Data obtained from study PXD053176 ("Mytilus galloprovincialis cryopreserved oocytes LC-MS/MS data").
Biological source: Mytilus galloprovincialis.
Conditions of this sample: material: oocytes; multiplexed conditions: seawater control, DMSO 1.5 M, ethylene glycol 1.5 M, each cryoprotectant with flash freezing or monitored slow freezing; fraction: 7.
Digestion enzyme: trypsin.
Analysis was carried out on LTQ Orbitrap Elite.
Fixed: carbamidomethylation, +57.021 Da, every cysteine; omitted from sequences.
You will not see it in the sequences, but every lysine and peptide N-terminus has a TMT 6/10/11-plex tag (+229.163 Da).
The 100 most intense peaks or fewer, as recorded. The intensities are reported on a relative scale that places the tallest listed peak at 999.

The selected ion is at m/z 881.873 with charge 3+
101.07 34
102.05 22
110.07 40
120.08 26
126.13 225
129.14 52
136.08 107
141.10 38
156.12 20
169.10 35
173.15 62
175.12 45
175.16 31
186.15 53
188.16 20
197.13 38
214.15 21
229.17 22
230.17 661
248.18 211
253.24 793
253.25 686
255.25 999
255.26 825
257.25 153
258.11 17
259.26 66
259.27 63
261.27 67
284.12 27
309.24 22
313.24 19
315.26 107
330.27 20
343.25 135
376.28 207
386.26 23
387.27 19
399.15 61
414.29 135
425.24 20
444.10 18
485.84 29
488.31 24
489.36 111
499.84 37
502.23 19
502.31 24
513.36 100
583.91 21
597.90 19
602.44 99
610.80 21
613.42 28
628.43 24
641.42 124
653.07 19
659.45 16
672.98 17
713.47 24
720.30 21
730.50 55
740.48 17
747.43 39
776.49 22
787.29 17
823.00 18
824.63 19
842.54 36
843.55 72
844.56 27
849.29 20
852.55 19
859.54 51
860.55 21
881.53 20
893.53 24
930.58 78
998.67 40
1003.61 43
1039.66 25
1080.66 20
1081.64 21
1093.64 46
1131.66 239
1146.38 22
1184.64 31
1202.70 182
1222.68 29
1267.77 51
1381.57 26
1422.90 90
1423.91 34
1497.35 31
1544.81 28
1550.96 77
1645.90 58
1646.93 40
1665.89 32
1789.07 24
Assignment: IAVQKPVLDQYAEQLIK - firm, 99%
Modified residues: only the fixed ones
Calculated mass: 2642.5980 Da
Matched intensity: 31%
Cleavages seen: 14 of 16
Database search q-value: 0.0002
Source protein: 2-oxoglutarate dehydrogenase, mitochondrial (MGAL_10B090584, A0A8B6D0A9)
Position in protein: 505-521
Protein's organism: Mytilus galloprovincialis
Observed mass: 2642.597 Da
Residues whose order the peaks leave open: P6-V7, L8-D9
Annotated peaks:
- 376.28: y1
- 489.36: y2
- 602.44: y3
- 730.50: y4
- 859.54: y5
- 930.58: y6
- 1093.64: y7
- 343.25: b1
- 414.29: b2
- 513.36: b3
- 641.42: b4
- 998.67: b5
- 499.84: b5^2
- 597.90: b7^2
- 1422.90: b9
- 1550.96: b10
- 713.47: y4-17
- 315.26: a1
- 613.42: a4
- 101.07: imm(Q)
- 102.05: imm(E)
- 136.08: imm(Y)
- 230.17: whole tag
- 126.13: tag reporter
- 129.14: tag reporter
- 1423.91: b9 iso1